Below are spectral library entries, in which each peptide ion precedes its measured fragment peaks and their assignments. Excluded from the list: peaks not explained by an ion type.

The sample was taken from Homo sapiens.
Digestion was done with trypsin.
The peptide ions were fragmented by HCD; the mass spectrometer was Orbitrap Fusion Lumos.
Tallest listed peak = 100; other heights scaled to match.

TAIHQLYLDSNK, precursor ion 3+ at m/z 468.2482
110.071 (32) (imm H)
129.102 (45) (y1-H2O)
130.086 (9) (y1-NH3)
136.076 (100) (imm Y)
145.097 (84) (a2)
147.113 (24) (y1)
155.082 (7) (b2-H2O)
173.092 (29) (b2)
201.123 (5) (int. LD-CO)
223.155 (8) (int. IH-CO)
229.118 (9) (int. LD)
242.150 (5) (int. QL)
244.129 (12) (y2-NH3)
251.150 (45) (int. IH)
261.156 (21) (y2)
266.125 (24) (int. HQ)
276.150 (10) (b5++)
288.653 (4) (y5++)
322.187 (13) (int. AIH)
331.161 (7) (y3-NH3)
348.188 (64) (y3)
379.209 (33) (int. IHQ)
392.182 (5) (int. YLD)
395.240 (6) (a4)
423.235 (15) (b4)
445.204 (9) (y4-H2O)
446.184 (6) (y4-NH3)
450.247 (13) (int. AIHQ)
463.215 (89) (y4)
492.294 (9) (int. IHQL)
533.285 (10) (b5-H2O)
542.270 (15) (int. HQLY)
550.774 (5) (y9-NH3++)
551.295 (49) (b5)
558.289 (5) (y5-H2O)
559.286 (60) (y9++)
576.299 (92) (y5)
607.316 (6) (y10-NH3++)
615.829 (18) (y10++)
636.386 (9) (a6)
642.833 (5) (y11-NH3++)
646.368 (15) (b6-H2O)
651.347 (14) (y11++)
664.379 (56) (b6)
739.363 (53) (y6)
799.448 (4) (a7)
809.430 (5) (b7-H2O)
827.442 (17) (b7)
852.447 (29) (y7)
962.495 (7) (y8-H2O)
963.482 (20) (y8-NH3)
980.506 (35) (y8)
Match probability: 99%

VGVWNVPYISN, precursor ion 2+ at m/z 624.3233
129.102 (7) (a2)
133.061 (64) (y1)
136.076 (28) (imm Y)
159.092 (21) (imm W)
202.082 (10) (y2-H2O)
203.066 (53) (y2-NH3)
220.093 (100) (y2)
256.165 (7) (b3)
333.176 (16) (y3)
374.207 (33) (int. PYI)
400.198 (14) (int. VWN)
442.243 (6) (b4)
457.218 (8) (int. GVWN)
461.239 (17) (int. PYIS)
473.277 (6) (int. VPYI)
528.296 (6) (a5)
539.260 (29) (b5-NH3)
556.288 (29) (b5)
575.283 (5) (y5-H2O)
593.294 (64) (y5)
627.361 (9) (a6)
638.330 (35) (b6-NH3)
655.356 (50) (b6)
752.409 (10) (b7)
915.474 (23) (b8)
Match probability: 99%

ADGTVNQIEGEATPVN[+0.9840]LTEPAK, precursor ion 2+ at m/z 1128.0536
147.113 (6) (y1)
187.071 (4) (b2)
218.150 (5) (y2)
243.109 (23) (int. NQ)
244.093 (4) (b3)
312.155 (9) (int. PVN[+0.9840])
315.202 (61) (y3)
327.130 (25) (b4-H2O)
342.177 (9) (int. VNQ)
345.140 (17) (b4)
356.193 (13) (int. NQI)
372.188 (4) (int. GTVN)
416.214 (6) (a5)
425.240 (5) (int. PVN[+0.9840]L)
426.198 (24) (b5-H2O)
426.235 (13) (y4-H2O)
444.209 (11) (b5)
444.245 (12) (y4)
485.236 (7) (int. NQIE)
526.289 (5) (int. PVN[+0.9840]LT)
540.241 (8) (b6-H2O)
541.222 (8) (b6-NH3)
545.293 (22) (y5)
558.252 (13) (b6)
655.330 (12) (y13-H2O++)
658.377 (31) (y6)
668.299 (13) (b7-H2O)
669.282 (24) (b7-NH3)
686.310 (26) (b7)
756.377 (4) (y7-NH3)
771.405 (4) (a8)
773.405 (22) (y7)
781.388 (11) (b8-H2O)
782.372 (12) (b8-NH3)
799.399 (13) (b8)
910.427 (6) (b9-H2O)
911.413 (6) (b9-NH3)
928.439 (7) (b9)
969.526 (100) (y9)
1070.573 (39) (y10)
1114.501 (5) (b11)
1141.611 (44) (y11)
1167.528 (3) (b12-H2O)
1185.541 (4) (b12)
1268.580 (4) (b13-H2O)
1269.571 (4) (b13-NH3)
1270.657 (12) (y12)
1286.589 (4) (b13)
1309.656 (4) (y13-H2O)
1327.674 (67) (y13)
1438.707 (18) (y14-H2O)
1456.717 (74) (y14)
1569.801 (30) (y15)
1680.838 (5) (y16-NH3)
1697.866 (4) (y16)
1811.903 (10) (y17)
Match probability: 99%